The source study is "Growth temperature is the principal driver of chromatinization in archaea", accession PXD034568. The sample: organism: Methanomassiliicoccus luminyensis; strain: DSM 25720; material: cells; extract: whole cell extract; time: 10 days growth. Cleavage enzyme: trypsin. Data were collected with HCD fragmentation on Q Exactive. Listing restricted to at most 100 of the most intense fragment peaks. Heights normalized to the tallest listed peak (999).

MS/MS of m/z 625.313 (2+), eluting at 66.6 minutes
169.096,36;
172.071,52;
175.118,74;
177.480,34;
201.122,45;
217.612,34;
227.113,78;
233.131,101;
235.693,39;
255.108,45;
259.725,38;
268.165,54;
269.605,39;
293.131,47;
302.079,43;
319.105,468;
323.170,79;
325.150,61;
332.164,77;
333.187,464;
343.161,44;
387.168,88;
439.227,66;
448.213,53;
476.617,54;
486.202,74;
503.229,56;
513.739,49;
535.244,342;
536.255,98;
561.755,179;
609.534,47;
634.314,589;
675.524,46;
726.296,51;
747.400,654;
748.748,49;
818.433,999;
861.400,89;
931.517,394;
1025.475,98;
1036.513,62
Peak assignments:
175.118 y_1
333.187 y_3
448.213 y_4
535.244 y_5
634.314 y_6
747.400 y_7
818.433 y_8
931.517 y_9
172.071 b_2
319.105 b_3
503.229 b_5
255.108 b_3-CH4SO
302.079 b_3-NH3
439.227 b_5-CH4SO
486.202 b_5-NH3
332.164 internal-M[Oxidation]IA
Candidates, best first:
#1 GNM[Oxidation]IAIVSDGTR [0.99]
Modifications: oxidation on M3 | Calculated mass: 1248.6132 Da | Explained intensity: 73%